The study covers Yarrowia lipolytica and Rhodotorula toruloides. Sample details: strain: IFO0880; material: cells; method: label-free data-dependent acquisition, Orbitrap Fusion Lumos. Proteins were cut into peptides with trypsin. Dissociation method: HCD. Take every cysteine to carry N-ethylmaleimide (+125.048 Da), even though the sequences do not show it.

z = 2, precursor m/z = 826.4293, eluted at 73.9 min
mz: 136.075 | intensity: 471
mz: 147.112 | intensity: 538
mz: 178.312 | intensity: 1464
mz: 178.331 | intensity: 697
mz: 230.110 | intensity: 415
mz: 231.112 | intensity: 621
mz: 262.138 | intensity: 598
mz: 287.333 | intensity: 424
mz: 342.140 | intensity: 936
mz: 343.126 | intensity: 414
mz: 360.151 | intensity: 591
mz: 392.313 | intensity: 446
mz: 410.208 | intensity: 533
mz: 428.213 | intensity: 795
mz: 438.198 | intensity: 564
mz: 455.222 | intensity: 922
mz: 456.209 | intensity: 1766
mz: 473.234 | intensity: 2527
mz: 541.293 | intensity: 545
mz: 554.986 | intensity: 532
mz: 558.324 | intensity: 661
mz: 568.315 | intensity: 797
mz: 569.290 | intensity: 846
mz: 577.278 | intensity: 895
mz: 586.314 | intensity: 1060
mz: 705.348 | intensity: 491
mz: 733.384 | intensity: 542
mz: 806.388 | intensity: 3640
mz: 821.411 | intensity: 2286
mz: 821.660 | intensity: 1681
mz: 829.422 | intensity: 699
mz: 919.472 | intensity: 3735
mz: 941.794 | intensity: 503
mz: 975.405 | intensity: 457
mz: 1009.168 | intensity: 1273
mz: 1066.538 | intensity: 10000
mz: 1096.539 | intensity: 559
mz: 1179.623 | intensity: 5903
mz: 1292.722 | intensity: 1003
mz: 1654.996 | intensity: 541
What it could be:
1. SGTNLLFLTQTDVDK - 99%
Mods: none | Molecular formula: C72H118N18O26 | Error: -1.5 ppm | Backbone bonds with an ion: 9 of 14 | Precursor neutral mass: 1650.844 Da | Order not shown by the fragments: S1-N4, T11-V13
Fragment ions: 147.112 -> y1, 262.138 -> y2, 577.278 -> y5, 705.348 -> y6, 806.388 -> y7, 919.472 -> y8, 1066.538 -> y9, 1179.623 -> y10, 1292.722 -> y11, 360.151 -> b4, 473.234 -> b5, 586.314 -> b6, 733.384 -> b7, 342.140 -> b4-H2O, 343.126 -> b4-NH3, 455.222 -> b5-H2O, 456.209 -> b5-NH3, 568.315 -> b6-H2O, 569.290 -> b6-NH3, 558.324 -> a6